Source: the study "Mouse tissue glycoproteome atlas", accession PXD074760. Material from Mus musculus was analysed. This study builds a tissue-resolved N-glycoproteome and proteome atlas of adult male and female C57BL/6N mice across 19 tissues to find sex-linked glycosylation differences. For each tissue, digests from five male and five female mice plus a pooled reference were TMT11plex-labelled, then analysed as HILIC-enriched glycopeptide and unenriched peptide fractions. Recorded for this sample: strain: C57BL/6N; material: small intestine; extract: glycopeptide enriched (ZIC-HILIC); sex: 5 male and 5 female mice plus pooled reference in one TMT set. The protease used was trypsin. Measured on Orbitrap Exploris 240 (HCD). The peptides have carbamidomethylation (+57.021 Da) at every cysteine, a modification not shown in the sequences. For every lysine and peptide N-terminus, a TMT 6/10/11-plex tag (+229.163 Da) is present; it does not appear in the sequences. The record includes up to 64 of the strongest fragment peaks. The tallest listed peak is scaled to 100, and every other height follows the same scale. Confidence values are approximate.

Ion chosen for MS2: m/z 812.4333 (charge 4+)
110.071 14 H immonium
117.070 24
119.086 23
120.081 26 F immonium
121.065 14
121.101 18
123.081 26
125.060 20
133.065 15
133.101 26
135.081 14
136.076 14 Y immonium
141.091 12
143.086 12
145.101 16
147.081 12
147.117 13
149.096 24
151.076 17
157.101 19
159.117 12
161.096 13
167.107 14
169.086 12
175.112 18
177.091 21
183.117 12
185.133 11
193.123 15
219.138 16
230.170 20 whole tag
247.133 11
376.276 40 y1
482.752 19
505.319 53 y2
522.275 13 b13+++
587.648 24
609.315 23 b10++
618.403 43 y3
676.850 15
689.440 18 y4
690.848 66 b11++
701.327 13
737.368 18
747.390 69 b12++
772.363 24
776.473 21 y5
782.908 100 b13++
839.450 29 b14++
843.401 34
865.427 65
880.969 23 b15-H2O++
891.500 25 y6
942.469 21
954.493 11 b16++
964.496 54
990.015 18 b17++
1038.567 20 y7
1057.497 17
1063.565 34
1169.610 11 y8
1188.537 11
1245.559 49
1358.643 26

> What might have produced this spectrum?
IDQGHHAGTAYLALTEAVMFDSAIEK 0.99

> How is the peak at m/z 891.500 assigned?
Peak m/z 891.500 -> y6: the last 6 residues (DSAIEK), charge 1+.

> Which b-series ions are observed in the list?
b10, b11, b12, b13, b14, b16 and b17.